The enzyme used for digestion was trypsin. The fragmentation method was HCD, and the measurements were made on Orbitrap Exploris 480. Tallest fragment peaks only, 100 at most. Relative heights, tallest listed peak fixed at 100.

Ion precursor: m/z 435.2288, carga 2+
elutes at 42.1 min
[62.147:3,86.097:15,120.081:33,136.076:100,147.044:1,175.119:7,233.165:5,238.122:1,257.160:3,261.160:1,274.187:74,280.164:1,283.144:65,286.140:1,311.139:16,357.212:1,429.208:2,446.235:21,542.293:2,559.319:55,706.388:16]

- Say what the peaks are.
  [(86.097, "imm. L/I"), (120.081, "imm. F"), (136.076, "imm. Y"), (175.119, "y1"), (233.165, "internal FI-CO"), (257.160, "y2-NH3"), (261.160, "internal FI"), (274.187, "y2"), (280.164, "y5^2"), (283.144, "a2"), (286.140, "internal IGD"), (311.139, "b2"), (429.208, "y4-NH3"), (446.235, "y4"), (542.293, "y5-NH3"), (559.319, "y5"), (706.388, "y6")]

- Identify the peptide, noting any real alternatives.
  YFIGDVR
How sure: 99%
Runners-up: none

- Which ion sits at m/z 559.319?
  The peak at m/z 559.319 comes from y5, that is, the last 5 residues (IGDVR), charge 1+.

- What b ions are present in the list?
  b2.

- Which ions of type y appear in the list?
  y1, y2, y4, y5 and y6.